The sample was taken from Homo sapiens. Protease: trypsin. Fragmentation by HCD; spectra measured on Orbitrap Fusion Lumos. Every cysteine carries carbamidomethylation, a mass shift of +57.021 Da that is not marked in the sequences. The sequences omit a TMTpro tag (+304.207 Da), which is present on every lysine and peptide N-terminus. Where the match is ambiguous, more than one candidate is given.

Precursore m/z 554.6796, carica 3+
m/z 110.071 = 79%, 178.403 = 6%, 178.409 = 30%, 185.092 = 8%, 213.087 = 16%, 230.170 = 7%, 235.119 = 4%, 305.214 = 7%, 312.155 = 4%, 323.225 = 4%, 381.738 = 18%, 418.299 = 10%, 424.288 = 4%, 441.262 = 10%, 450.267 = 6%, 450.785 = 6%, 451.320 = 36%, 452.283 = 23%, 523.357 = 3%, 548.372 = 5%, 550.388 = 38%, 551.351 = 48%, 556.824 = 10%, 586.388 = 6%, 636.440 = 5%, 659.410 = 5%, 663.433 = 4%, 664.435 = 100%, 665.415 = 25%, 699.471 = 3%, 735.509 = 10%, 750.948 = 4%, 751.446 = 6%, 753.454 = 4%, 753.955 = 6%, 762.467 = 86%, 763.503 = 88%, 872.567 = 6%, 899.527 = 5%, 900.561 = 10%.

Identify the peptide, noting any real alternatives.
FVLVHPDVK - very high

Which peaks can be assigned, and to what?
110.071 [imm. H]; 185.092 [internal PD-CO]; 213.087 [internal PD]; 235.119 [internal HP]; 305.214 [cleaved tag]; 312.155 [internal PDV]; 381.738 [y4 2+]; 424.288 [a1]; 441.262 [y5-H2O 2+]; 450.267 [y5 2+]; 450.785 [b5 2+]; 451.320 [y1]; 452.283 [b1]; 523.357 [a2]; 550.388 [y2]; 551.351 [b2]; 556.824 [b7 2+]; 636.440 [a3]; 664.435 [b3]; 665.415 [y3]; 735.509 [a4]; 762.467 [y4]; 763.503 [b4]; 872.567 [a5]; 899.527 [y5]; 900.561 [b5]

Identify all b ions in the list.
b1, b2, b3, b4, b5 and b7.

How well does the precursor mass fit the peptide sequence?
Calculated m/z: 554.6793; error: +0.5 ppm.